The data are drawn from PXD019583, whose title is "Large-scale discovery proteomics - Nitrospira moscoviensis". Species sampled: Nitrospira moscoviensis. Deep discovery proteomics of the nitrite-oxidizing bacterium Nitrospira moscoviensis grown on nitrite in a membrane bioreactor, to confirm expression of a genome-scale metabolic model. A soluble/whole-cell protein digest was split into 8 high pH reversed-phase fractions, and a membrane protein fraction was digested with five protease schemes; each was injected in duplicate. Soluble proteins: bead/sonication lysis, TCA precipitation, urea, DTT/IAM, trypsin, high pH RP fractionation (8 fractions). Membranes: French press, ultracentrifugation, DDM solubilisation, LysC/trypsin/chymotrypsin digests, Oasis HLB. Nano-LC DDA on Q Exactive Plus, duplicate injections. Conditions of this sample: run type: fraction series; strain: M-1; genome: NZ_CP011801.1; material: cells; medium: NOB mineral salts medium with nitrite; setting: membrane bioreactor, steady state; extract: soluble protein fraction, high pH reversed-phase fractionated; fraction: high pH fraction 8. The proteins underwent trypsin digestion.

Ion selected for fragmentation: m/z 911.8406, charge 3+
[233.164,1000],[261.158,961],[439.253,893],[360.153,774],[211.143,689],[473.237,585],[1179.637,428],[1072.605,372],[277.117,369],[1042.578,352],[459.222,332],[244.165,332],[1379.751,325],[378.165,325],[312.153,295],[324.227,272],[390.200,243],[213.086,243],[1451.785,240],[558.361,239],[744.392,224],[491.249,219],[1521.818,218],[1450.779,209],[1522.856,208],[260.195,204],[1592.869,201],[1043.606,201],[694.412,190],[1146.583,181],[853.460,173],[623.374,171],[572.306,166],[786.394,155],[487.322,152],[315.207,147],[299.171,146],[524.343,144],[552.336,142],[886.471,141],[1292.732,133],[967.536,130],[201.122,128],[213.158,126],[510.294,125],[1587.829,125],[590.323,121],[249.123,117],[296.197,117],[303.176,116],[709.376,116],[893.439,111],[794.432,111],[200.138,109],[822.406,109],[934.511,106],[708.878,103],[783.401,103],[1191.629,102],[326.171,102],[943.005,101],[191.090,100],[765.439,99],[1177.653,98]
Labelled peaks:
260.20	y2 +LK
487.32	y4 +NL
244.17	y4(2+)
558.36	y5 +A
1042.58	y10
1179.64	y11 +H
1292.73	y12 +L
1379.75	y13 +S
1450.78	y14 +A
1521.82	y15 +A
1592.87	y16 +A
967.54	y19(2+) +LDL
1072.61	y21(2+) +PL
261.16	b2 +IF
390.20	b3 +E
491.25	b4 +T
590.32	b5 +V
473.24	b4-H2O
572.31	b5-H2O
233.16	a2
201.12	int. TV
211.14	int. PL
249.12	int. FE-CO
277.12	int. FE
299.17	int. QAV
324.23	int. PLL
360.15	int. FET-H2O
378.17	int. FET
439.25	int. PLLD
552.34	int. PLLDL
623.37	int. PLLDLA
1451.79	y14+i
ID: IFETVPLLDLAAASLHGEQAVANLLK (prob. 99%)
Modified residues: none | Precursor error: -4.1 ppm | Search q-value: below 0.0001 | Species: Nitrospira moscoviensis | Stretches of unproven order: I1-F2, P6-L7, L8-L10, G17-V21, N23-L24, L25-K26